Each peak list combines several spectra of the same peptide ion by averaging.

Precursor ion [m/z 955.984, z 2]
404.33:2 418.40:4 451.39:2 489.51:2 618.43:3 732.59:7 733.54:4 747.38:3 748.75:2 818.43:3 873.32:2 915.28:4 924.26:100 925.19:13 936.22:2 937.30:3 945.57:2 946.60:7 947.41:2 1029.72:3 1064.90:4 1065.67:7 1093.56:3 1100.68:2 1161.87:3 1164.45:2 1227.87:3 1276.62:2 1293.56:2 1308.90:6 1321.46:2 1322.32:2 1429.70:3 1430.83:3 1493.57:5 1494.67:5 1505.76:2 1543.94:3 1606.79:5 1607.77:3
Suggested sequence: [+304.2054]-IAEEAGAC[+57.0215]AVM[+15.9949]ALER
Chance of being right: 90%
Also possible: none in contention
Modifications: an iTRAQ 8-plex tag on the N-terminus, carbamidomethylation on C8 and oxidation on M11
Elemental formula: C72[13C]7H135N22[15N]O27S2
Explained intensity: 14%
Order taken from the database: G6-A7, C8-R15
Peak identities:
404.33 2 n/a
418.40 4 b1
451.39 2 n/a
489.51 2 b2
618.43 3 b3
732.59 7 n/a
733.54 4 n/a
747.38 3 b4
748.75 2 n/a
818.43 3 b5
873.32 2 n/a
915.28 4 n/a
924.26 100 n/a
925.19 13 n/a
936.22 2 n/a
937.30 3 n/a
945.57 2 n/a
946.60 7 b7
947.41 2 n/a
1029.72 3 n/a
1064.90 4 n/a
1065.67 7 n/a
1093.56 3 y10
1100.68 2 n/a
1161.87 3 n/a
1164.45 2 y11
1227.87 3 n/a
1276.62 2 n/a
1293.56 2 y12
1308.90 6 n/a
1321.46 2 n/a
1322.32 2 n/a
1429.70 3 n/a
1430.83 3 n/a
1493.57 5 y14
1494.67 5 n/a
1505.76 2 n/a
1543.94 3 n/a
1606.79 5 n/a
1607.77 3 n/a

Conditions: The sample comes from Arabidopsis thaliana. The experiment used CID for fragmentation. The fragment scans are low resolution (about ±0.5 m/z).